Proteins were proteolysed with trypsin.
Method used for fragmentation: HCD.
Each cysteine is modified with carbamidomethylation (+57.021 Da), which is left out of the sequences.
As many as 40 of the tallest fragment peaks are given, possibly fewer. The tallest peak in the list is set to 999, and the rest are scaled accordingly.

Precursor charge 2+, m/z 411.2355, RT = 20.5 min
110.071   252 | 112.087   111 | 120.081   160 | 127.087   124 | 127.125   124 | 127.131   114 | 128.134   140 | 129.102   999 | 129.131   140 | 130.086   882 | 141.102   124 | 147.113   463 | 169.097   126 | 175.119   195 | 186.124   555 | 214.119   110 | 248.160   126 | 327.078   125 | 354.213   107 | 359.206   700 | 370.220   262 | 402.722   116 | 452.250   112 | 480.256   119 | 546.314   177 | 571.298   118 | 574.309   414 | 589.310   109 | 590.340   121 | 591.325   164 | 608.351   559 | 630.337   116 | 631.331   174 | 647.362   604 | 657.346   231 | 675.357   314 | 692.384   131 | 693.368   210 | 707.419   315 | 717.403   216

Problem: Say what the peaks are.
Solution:
- y1-H2O, 129.10
- y1-NH3, 130.09
- a6, 647.36
- y5, 608.35
- a2, 186.12
- y1, 147.11
- b5, 574.31
- y6, 707.42
- b6, 675.36
- b3, 370.22
- b6-H2O, 657.35
- a5, 546.31
- y5-NH3, 591.33
- imm. F, 120.08
- y2, 248.16
- y5-H2O, 590.34
- parent-NH3^2, 402.72
- y4, 452.25
- imm. R-NH3, 112.09
- b2, 214.12
- y6^2, 354.21

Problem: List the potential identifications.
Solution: NVRFGTK - 99%

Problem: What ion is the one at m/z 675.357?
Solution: m/z 675.357 is due to b6, that is, the first 6 residues (NVRFGT), charge 1+.